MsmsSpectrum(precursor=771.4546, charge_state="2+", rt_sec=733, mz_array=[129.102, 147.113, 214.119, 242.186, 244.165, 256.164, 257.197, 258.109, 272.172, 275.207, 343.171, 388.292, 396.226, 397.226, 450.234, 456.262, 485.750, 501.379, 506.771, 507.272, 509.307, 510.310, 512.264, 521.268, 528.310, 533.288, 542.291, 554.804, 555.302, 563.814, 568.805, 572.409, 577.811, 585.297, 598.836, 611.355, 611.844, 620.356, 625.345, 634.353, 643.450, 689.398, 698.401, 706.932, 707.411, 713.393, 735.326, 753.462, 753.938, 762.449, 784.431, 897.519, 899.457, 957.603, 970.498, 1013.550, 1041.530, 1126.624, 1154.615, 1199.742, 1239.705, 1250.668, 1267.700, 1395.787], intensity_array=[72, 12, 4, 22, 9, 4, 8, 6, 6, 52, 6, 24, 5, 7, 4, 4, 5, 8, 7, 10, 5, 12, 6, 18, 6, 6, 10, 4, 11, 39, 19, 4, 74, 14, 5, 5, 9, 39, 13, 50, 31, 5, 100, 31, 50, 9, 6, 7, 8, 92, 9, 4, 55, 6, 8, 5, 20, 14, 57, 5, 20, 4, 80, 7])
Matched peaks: 147.11 [y1] | 275.21 [y2] | 388.29 [y3] | 501.38 [y4] | 572.41 [y5] | 643.45 [y6] | 957.60 [y9] | 1199.74 [y11] | 706.93 [y13²⁺] | 343.17 [b3] | 585.30 [b5] | 713.39 [b6] | 784.43 [b7] | 899.46 [b8] | 450.23 [b8²⁺] | 970.50 [b9] | 485.75 [b9²⁺] | 1041.53 [b10] | 521.27 [b10²⁺] | 1154.62 [b11] | 577.81 [b11²⁺] | 1267.70 [b12] | 634.35 [b12²⁺] | 1395.79 [b13] | 698.40 [b13²⁺] | 129.10 [y1-H2O] | 257.20 [y2-H2O] | 512.26 [b10-H2O²⁺] | 568.81 [b11-H2O²⁺] | 1250.67 [b12-NH3] | 625.35 [b12-H2O²⁺] | 689.40 [b13-H2O²⁺] | 1126.62 [a11] | 1239.71 [a12] | 762.45 [p-H2O²⁺] | 242.19 [internal LK] | 256.16 [internal AAL] | 258.11 [internal ADA]
Best candidate: EGRIEKADAALLKK (confident)
Chemical formula: C67H120N20O21 | Monoisotopic mass: 1540.8937 Da | Precursor mass error: +0.6 ppm | Matched intensity: 78% | Bond coverage: 11 of 13 | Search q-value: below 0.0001 | Protein: Hyalurononglucosaminidase (Amuc_0052, B2ULA9) | Residues: 457-470 | Protein's organism: Akkermansia muciniphila | Order not shown by the fragments: G2-R3, I4-E5

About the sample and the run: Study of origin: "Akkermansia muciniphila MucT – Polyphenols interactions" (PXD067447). Organism: Akkermansia muciniphila ATCC BAA-835. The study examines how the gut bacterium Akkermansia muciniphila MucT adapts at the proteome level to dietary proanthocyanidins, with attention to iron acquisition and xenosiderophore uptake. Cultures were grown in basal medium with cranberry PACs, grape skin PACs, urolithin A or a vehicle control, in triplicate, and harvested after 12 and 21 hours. Experimental condition: strain: MucT (ATCC BAA-835); material: cells; medium: basal medium; treatment: vehicle control; time: 21 h. Digestion: trypsin. The spectra come from Orbitrap Exploris 480, and fragmentation was by HCD.